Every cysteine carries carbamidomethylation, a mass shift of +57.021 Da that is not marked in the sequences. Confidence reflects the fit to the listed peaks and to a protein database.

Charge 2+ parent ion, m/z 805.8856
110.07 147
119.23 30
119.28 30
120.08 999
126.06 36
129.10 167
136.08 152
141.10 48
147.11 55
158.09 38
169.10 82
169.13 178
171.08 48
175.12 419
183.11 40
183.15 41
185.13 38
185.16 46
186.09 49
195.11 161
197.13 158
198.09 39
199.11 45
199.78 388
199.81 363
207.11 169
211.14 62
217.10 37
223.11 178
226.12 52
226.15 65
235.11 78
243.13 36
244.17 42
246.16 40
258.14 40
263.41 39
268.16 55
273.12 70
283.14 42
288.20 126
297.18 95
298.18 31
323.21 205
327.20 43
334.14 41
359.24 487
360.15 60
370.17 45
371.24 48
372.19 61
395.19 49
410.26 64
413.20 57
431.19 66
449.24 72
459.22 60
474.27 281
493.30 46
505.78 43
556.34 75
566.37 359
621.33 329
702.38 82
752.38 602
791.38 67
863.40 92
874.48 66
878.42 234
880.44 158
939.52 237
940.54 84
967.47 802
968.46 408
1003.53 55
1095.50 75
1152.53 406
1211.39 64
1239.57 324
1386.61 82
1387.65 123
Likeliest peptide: (pyro)-QIFSGQSQMFDALR
Posterior probability: 0.99
PTMs: cyclisation to pyroglutamate on the N-terminus
Mass error: +0.5 ppm
Matched intensity: 47%
Bonds covered: 10 of 13
Marked peaks: y1+ at 175.12 | y2+ at 288.20 | y3+ at 359.24 | y4+ at 474.27 | y5+ at 621.33 | y6+ at 752.38 | y7+ at 880.44 | y8+ at 967.47 | y11+ at 1239.57 | b3+ at 372.19 | b4+ at 459.22 | y1-NH3+ at 158.09 | y7-NH3+ at 863.40 | b2-H2O+ at 207.11 | a2+ at 197.13 | AL internal at 185.13 | GQ internal at 186.09 | FS-H2O internal at 217.10 | FS internal at 235.11 | SGQ internal at 273.12 | FDA internal at 334.14 | immonium F at 120.08

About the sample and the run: The sample under study is from Apis mellifera. The digesting enzyme was trypsin. MS used: Q Exactive.